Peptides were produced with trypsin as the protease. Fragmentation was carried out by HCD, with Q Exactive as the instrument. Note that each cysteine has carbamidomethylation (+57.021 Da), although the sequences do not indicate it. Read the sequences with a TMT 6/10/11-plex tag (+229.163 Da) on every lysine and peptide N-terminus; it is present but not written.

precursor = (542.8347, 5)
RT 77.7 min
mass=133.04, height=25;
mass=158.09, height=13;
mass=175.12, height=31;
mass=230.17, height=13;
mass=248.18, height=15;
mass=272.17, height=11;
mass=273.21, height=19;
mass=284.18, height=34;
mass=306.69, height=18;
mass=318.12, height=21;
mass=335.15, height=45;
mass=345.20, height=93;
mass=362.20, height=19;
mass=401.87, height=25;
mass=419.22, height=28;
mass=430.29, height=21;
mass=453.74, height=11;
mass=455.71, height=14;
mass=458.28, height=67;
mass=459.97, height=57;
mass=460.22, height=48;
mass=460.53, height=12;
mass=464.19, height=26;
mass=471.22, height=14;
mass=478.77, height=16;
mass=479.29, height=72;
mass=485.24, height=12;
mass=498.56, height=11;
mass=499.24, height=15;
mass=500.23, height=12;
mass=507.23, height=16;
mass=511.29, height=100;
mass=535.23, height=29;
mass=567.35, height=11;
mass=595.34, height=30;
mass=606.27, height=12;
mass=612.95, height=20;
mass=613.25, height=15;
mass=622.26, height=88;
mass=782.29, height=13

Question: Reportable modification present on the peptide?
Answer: Yes; oxidation on M12.

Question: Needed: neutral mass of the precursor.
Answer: With 1.00728 as the proton mass, (m/z − 1.00728) × 5 = 2709.137 Da.

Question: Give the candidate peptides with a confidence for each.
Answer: DLHQNCPHCQVM[Oxidation]YCSAECR (confidence 90%)

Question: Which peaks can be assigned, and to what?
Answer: 133.04: C(cam) immonium | 158.09: y_1-NH3 | 175.12: y_1 | 230.17: whole tag | 318.12: y_2-NH3 | 335.15: y_2 | 345.20: b_1 | 362.20: b_4²⁺ | 419.22: b_5²⁺ | 430.29: a_2 | 458.28: b_2 | 464.19: y_3 | 499.24: b_6²⁺ | 507.23: b_10³⁺ | 535.23: y_4 | 567.35: a_3 | 595.34: b_3 | 622.26: y_5 | 782.29: y_6

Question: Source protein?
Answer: Protein-lysine N-trimethyltransferase SMYD5 (SMYD5, Q6GMV2), residues 106 to 124.

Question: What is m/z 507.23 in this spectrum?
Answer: For m/z 507.23, the assignment is b_10³⁺: the first 10 residues (DLHQNCPHCQ), charge 3+.

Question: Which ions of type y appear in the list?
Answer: y1, y2, y3, y4, y5 and y6.

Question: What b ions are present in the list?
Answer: b1, b2, b3, b4, b5, b6 and b10.